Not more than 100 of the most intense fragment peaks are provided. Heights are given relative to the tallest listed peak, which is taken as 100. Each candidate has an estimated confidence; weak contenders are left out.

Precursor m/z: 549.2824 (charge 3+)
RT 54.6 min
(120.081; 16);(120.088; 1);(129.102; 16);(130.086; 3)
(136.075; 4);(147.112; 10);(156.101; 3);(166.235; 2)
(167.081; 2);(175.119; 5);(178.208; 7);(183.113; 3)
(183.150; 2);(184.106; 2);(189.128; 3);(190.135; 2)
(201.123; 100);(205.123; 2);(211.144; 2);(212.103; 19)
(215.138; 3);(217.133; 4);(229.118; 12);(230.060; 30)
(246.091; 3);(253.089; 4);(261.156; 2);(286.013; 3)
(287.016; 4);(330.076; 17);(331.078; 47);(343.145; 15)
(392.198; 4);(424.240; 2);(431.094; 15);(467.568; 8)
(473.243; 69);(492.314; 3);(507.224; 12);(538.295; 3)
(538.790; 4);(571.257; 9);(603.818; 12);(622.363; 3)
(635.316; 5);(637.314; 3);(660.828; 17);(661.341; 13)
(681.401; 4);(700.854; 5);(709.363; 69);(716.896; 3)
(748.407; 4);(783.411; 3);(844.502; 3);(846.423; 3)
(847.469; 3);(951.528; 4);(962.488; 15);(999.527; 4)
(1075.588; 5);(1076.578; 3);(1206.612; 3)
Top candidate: DIPNMLDVLKDMNK, secure
PTMs: none
Monoisotopic mass: 1644.8215 Da
Precursor mass error: +2.3 ppm
Share of listed intensity explained: 65%
Backbone bonds with an ion: 12 of 13
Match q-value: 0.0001
Order taken from the database: D1-I2
Peak labels: 147.11 [y1]; 261.16 [y2]; 392.20 [y3]; 507.22 [y4]; 635.32 [y5]; 748.41 [y6]; 847.47 [y7]; 424.24 [y7++]; 962.49 [y8]; 1075.59 [y9]; 538.30 [y9++]; 1206.61 [y10]; 603.82 [y10++]; 660.83 [y11++]; 709.36 [y12++]; 229.12 [b2]; 571.26 [b5]; 129.10 [y1-H2O]; 130.09 [y1-NH3]; 473.24 [y8-NH3++]; 700.85 [y12-NH3++]; 201.12 [a2]; 183.15 [internal-IP-CO]; 184.11 [internal-PN-CO]; 211.14 [internal-IP]; 212.10 [internal-PN]; 246.09 [internal-NM]; 343.15 [internal-PNM]; 538.79 [y9++ isotope]; 1076.58 [y9 isotope]

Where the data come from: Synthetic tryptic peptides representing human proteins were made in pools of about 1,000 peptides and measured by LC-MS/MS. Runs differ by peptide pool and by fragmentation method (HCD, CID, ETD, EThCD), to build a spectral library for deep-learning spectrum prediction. Sample details: run type: standard; material: synthetic tryptic peptide pool. Peptides were fragmented with HCD and the spectra were recorded on Orbitrap Fusion ETD. No biological sample was used; the peptides were synthesised.